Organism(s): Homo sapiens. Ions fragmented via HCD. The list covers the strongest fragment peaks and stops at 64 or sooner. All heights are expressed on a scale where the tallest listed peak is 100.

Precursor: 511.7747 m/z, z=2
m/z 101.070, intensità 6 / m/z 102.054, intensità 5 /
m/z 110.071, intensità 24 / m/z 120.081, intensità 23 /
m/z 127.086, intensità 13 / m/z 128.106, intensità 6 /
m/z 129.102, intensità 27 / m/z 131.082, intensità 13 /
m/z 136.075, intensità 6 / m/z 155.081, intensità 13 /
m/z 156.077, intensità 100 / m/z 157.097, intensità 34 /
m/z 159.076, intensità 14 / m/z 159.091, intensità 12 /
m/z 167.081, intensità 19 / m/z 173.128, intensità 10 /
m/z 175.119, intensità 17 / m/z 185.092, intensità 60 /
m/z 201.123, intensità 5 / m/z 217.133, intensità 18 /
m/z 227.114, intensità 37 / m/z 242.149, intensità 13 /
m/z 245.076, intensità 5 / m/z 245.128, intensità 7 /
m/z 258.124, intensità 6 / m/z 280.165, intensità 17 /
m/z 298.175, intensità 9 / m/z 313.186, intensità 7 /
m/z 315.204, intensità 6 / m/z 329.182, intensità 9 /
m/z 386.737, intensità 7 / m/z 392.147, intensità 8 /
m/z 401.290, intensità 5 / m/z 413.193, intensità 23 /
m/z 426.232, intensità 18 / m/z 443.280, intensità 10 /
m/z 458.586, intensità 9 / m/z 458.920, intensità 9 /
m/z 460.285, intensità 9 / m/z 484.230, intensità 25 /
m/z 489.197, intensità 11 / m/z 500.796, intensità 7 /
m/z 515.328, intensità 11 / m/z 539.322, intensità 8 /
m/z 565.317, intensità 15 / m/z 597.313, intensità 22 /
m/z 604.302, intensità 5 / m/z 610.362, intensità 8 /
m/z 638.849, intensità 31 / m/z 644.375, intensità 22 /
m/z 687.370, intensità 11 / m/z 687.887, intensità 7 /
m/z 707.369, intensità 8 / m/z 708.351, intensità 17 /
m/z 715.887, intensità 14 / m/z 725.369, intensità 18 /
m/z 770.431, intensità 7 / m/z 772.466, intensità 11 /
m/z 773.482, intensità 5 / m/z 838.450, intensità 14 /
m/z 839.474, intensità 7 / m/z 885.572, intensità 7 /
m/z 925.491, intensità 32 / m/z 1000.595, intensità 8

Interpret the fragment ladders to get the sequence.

Taking the precursor at m/z 511.7747 with its charge of 2+, we get a neutral mass of 1021.535 Da.

y series, read from the C-terminus, beginning at water plus a proton (19.018):
y1 156.077: +137.059 = H
y2 227.114: +71.037 = A
y3 413.193: +186.079 = W
y4 484.230: +71.037 = A
y5 597.313: +113.083 = L/I
y6 725.369: +128.056 = Q
y7 838.450: +113.081 = L/I
y8 925.491: +87.041 = S
Whole peptide (MH+) minus the last y ion: 97.05 = P

The b series is read from the N-terminus and starts from a proton (1.007):
b2 185.092: +184.085 = a gap, perhaps P + S
b3 298.175: +113.083 = L/I
b4 426.232: +128.057 = Q
b5 539.322: +113.090 = L/I
b6 610.362: +71.040 = A
Step from the final b ion to the whole peptide (MH+ - H2O): 394.17 = residues not identified by this step

Match: PSLQLAWAH, calculated mass 1021.535 Da. The ladders do not distinguish L from I.

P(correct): 99%
Fragment annotation: imm(Q) (101.070) | imm(H) (110.071) | y1 (156.077) | a2 (157.097) | imm(W) (159.091) | b2-H2O (167.081) | int. SL-CO (173.128) | b2 (185.092) | int. SL (201.123) | y2 (227.114) | int. LQ (242.149) | int. AW (258.124) | b3-H2O (280.165) | b3 (298.175) | int. QLA (313.186) | int. SLQ (329.182) | y3 (413.193) | b4 (426.232) | y4 (484.230) | b5 (539.322) | y5 (597.313) | b6 (610.362) | y6-NH3 (708.351) | y6 (725.369) | y7 (838.450) | y8 (925.491)
Likely co-fragmented peptide: TGPFEDLKENLIR, charge 3, m/z 511.28; its peaks: b2 (159.076) | y1 (175.119) | y3 (401.290) | y4 (515.328) | y5 (644.375) | y6 (772.466)